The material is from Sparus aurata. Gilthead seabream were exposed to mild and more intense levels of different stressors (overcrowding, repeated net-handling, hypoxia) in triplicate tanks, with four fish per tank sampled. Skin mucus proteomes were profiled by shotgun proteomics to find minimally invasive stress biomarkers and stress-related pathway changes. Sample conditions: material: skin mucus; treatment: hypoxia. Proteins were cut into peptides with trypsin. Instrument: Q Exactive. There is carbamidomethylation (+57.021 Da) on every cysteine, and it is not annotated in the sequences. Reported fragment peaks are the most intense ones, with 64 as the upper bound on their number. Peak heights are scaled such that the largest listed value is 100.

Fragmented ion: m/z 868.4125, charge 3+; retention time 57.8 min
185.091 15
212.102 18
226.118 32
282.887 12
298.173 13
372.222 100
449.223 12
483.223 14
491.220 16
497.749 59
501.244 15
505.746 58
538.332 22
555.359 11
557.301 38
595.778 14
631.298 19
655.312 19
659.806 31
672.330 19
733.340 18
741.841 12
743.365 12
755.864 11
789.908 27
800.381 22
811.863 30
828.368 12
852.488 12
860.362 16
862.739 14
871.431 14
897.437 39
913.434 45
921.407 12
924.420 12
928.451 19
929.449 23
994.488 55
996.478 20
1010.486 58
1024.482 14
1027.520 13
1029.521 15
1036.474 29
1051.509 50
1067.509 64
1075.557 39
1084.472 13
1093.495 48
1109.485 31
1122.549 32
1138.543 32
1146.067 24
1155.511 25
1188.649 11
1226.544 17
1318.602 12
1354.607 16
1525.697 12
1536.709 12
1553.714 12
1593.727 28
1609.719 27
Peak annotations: 372.222 = y4, 557.301 = y6, 672.330 = y7, 743.365 = y8, 800.381 = y9, 913.434 = y10, 1010.486 = y11, 505.746 = y11²⁺, 1067.509 = y12, 1138.543 = y13, 755.864 = y17²⁺, 226.118 = b3, 483.223 = b11²⁺, 1036.474 = b12, 1093.495 = b13, 595.778 = b14²⁺, 631.298 = b15²⁺, 1318.602 = b16, 659.806 = b16²⁺, 733.340 = b17²⁺, 1536.709 = b18, 1593.727 = b19, 862.739 = precursor-NH3³⁺, 501.244 = int PAGFAG
Sequence: GAPGDRGEAGPAGPAGFAGPP[+15.9949]GADGQPGAK - about even / GAPGDRGEAGPAGPAGFAGP[+15.9949]PGADGQPGAK - less likely
The site of the modification is ambiguous.